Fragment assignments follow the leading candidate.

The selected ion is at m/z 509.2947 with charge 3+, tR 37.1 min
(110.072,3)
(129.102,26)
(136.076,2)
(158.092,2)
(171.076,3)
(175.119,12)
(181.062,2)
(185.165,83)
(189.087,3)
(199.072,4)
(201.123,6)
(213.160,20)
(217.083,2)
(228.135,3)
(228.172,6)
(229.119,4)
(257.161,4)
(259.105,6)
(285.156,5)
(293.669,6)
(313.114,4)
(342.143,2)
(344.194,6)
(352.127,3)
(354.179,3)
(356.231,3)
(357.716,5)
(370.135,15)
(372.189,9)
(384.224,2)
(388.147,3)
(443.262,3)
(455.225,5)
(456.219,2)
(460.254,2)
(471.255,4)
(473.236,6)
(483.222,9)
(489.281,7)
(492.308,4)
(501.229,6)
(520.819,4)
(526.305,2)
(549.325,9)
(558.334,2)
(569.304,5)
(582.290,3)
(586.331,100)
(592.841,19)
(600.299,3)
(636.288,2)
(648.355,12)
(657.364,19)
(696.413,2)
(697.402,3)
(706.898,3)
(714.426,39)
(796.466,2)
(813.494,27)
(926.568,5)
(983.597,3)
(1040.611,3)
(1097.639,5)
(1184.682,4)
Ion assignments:
175.119 y1
1184.682 y10
592.841 y10++
657.364 y11++
706.898 y12++
213.160 b2
158.092 y1-NH3
648.355 y11-H2O++
185.165 a2
Candidate: LVEQLRIEAGIER (probable)
Molecular formula: C66H116N20O21 | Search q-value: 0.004 | Taxon: Homo sapiens | Measured neutral mass: 1524.862 Da | Stretches of unproven order: Q4-E12

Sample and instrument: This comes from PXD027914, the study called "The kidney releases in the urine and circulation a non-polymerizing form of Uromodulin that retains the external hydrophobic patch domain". The origin of the sample is Homo sapiens. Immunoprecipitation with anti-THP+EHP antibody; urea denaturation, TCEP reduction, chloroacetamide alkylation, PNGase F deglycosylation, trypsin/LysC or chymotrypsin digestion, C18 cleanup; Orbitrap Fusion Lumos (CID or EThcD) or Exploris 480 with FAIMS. Conditions of this sample: material: urine; method: Orbitrap Exploris 480, FAIMS 3 compensation voltages, 180 min gradient. Enzyme: trypsin. Tandem mass spectra were obtained by HCD.